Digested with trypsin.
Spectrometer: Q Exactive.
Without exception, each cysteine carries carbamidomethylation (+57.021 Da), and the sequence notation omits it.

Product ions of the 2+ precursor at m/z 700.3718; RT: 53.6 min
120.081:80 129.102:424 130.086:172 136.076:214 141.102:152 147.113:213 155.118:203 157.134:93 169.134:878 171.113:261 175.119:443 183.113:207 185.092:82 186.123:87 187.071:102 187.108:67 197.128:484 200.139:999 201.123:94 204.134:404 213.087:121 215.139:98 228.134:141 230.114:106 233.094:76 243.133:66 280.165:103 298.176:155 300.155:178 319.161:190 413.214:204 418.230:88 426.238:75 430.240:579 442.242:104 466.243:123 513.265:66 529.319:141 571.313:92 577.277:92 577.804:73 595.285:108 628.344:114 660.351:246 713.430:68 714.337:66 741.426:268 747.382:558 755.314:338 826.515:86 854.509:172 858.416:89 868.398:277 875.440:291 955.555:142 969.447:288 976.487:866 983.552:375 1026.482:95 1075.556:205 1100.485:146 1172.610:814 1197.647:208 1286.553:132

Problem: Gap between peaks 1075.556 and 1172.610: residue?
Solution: The gap amounts to 97.054; the matching residue is proline (P) at residue mass 97.053.

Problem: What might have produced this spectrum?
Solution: NIPVTQSMVPSAR - 0.99

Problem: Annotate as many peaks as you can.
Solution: y(1)+ at 175.119, a(2)+ at 200.139, b(2)+ at 228.134, int(PVT-H2O) at 280.165, int(PVT) at 298.176, y(4)-NH3+ at 413.214, int(PVTQ) at 426.238, y(4)+ at 430.240, int(PVTQS) at 513.265, y(11)-H2O++ at 577.804, y(6)+ at 660.351, y(7)+ at 747.382, y(8)-NH3+ at 858.416, y(8)+ at 875.440, y(9)+ at 976.487, y(10)+ at 1075.556, y(11)+ at 1172.610